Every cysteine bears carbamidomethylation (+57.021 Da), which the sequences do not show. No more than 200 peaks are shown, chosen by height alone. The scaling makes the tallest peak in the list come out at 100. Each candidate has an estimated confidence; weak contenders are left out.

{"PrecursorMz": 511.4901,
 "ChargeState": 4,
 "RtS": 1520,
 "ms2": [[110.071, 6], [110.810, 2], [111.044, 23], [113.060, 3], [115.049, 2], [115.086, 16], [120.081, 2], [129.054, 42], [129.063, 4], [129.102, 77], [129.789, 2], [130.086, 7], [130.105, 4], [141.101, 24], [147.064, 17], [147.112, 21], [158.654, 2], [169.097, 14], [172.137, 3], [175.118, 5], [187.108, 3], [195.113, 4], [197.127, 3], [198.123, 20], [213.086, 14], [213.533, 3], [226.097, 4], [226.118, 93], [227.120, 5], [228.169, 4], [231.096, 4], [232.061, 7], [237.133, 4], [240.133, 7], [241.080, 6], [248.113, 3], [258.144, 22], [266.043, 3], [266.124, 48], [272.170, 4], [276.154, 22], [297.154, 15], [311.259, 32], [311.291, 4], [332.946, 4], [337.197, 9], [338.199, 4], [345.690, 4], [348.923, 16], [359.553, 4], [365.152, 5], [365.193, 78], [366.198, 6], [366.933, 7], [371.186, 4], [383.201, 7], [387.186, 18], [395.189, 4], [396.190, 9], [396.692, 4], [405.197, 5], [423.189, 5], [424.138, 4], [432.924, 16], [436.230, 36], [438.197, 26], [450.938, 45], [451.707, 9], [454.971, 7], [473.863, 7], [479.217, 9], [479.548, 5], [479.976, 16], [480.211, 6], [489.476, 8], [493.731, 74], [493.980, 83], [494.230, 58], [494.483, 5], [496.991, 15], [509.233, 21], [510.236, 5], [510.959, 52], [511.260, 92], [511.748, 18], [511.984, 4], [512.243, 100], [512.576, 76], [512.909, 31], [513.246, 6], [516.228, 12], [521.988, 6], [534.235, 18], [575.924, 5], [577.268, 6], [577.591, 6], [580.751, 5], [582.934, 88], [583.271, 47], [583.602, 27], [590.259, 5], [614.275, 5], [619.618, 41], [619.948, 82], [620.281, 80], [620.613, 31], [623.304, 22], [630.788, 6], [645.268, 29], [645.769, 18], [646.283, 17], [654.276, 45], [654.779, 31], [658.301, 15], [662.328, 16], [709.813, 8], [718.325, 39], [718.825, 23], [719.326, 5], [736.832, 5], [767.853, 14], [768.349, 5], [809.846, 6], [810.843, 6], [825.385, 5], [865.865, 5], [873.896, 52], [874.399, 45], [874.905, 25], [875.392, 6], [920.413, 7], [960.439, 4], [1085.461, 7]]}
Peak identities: y1 +K 147.112 | y2 +E 276.154 | y3 +E 405.197 | y4 +E 534.235 | y5 +K 662.328 | y6(2+) +E 396.190 | y7 +E 920.413 | y10(2+) +EEE 654.276 | y11(2+) +K 718.325 | y11(3+) 479.217 | y12(2+) +V 767.853 | y14(2+) +PD 873.896 | y14(3+) 582.934 | y16(4+) +PQ 493.731 | b2 +AP 169.097 | b3 +Q 297.154 | b5 +PD 509.233 | y1-H2O 129.102 | y1-NH3 130.086 | y2-H2O 258.144 | y3-H2O 387.186 | y4-H2O 516.228 | y7-H2O(2+) 451.707 | y9-H2O(2+) 580.751 | y10-H2O(2+) 645.268 | y11-NH3(2+) 709.813 | a2 141.101 | int. PQPD 438.197 | y1-H2O isotope 130.105 | y6(2+) isotope 396.692 | y11(3+) isotope 479.548 | y16(4+) isotope 493.980 | y16(4+) 2nd isotope 494.230 | y16(4+) 3rd isotope 494.483 | b5 isotope 510.236 | y14(3+) isotope 583.271 | y14(3+) 2nd isotope 583.602 | y10-H2O(2+) isotope 645.769 | y10(2+) isotope 654.779 | y11(2+) isotope 718.825 | y11(2+) 2nd isotope 719.326 | y12(2+) isotope 768.349 | y14(2+) isotope 874.399 | y14(2+) 2nd isotope 874.905
Shortlist: {"APQPDVKEEEEEKEEEK": "firm, 99%"}
PTMs: none | Matched intensity: 43% | Protein match: Calnexin (CANX, P27824) | Position in protein: 519-535 | Measured neutral mass: 2041.931 Da | Residues the ladder does not order: P4-D5

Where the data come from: Organism of origin: Homo sapiens. The experiment used HCD for fragmentation.